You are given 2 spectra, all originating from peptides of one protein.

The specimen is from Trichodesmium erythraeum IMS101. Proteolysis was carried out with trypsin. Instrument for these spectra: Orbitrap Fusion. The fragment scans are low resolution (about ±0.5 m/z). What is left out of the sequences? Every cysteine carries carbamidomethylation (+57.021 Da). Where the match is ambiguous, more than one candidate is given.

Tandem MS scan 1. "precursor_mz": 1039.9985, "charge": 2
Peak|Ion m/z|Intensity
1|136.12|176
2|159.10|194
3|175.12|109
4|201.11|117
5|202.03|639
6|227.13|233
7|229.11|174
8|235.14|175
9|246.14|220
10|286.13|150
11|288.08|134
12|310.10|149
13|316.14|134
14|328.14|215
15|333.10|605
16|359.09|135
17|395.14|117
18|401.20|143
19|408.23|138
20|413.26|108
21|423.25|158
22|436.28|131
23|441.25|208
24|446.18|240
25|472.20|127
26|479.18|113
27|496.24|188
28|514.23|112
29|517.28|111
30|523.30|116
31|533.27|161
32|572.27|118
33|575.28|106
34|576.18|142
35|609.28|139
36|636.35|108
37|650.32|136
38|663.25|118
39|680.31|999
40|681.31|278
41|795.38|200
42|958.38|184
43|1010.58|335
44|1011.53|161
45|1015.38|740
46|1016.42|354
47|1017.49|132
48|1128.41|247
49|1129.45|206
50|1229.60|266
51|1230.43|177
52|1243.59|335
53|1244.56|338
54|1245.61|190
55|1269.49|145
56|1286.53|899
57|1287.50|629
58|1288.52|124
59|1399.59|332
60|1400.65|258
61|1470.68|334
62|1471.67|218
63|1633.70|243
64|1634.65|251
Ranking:
1) SNMIYALGTLGYDFGTEAR | near certain, 99%
Peak assignments: y1 (175.12), y2 (246.14), y5 (533.27), y6 (680.31), y7 (795.38), y8 (958.38), y9 (1015.38), y10 (1128.41), y11 (1229.60), y12 (1286.53), y14 (1470.68), y15 (1633.70), b2 (202.03), b3 (333.10), b4 (446.18), b5 (609.28), y2-NH3 (229.11), y12-NH3 (1269.49), b3-NH3 (316.14), b6-NH3 or y6-NH3 (663.25), y13 or b13 (1399.59), Imm-Y (136.12), y6 M+1 (681.31), y9 M+1 (1016.42), y10 M+1 (1129.45), y11 M+1 (1230.43), y12 M+1 (1287.50), y14 M+1 (1471.67), y15 M+1 (1634.65)

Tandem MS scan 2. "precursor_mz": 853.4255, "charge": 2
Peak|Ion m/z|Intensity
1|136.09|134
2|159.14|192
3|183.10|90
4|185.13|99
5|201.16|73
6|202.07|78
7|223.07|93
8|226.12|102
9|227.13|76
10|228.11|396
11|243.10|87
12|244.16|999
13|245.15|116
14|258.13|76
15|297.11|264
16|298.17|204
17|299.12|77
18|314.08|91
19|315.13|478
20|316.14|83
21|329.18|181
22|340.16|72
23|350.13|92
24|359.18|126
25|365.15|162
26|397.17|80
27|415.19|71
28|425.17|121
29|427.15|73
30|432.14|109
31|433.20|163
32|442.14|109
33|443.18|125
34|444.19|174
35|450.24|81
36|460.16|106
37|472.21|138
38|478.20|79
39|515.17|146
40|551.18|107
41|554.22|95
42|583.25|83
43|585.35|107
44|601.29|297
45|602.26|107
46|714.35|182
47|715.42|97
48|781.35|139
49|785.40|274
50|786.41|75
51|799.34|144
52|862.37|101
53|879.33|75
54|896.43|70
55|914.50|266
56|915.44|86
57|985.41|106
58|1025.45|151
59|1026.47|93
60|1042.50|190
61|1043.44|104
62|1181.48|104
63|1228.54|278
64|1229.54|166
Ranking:
1) INSYWQEAIELDPK | near certain, 99%
Peak assignments: y2 (244.16), y3 (359.18), y4 (472.21), y5 (601.29), y6 (714.35), y7 (785.40), y8 (914.50), y9 (1042.50), y10 (1228.54), b2 (228.11), b3 (315.13), b4 (478.20), y2-H2O (226.12), y5-H2O (583.25), y8-H2O (896.43), y9-NH3 (1025.45), b3-H2O (297.11), b4-H2O (460.16), a4 (450.24), Imm-Y (136.09), Imm-W (159.14), y5 M+1 (602.26), y6 M+1 (715.42), y7 M+1 (786.41), y8 M+1 (915.44), y9-NH3 M+1 (1026.47), y9 M+1 (1043.44), y10 M+1 (1229.54)

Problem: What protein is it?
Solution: Peptidase S8 and S53, subtilisin, kexin, sedolisin (Tery_2365, Q112I9).

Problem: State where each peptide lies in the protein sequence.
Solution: INSYWQEAIELDPK (47-60), SNMIYALGTLGYDFGTEAR (424-442).

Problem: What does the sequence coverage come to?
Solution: Of the 702 residues in the protein, the peptides cover 33, or 5%.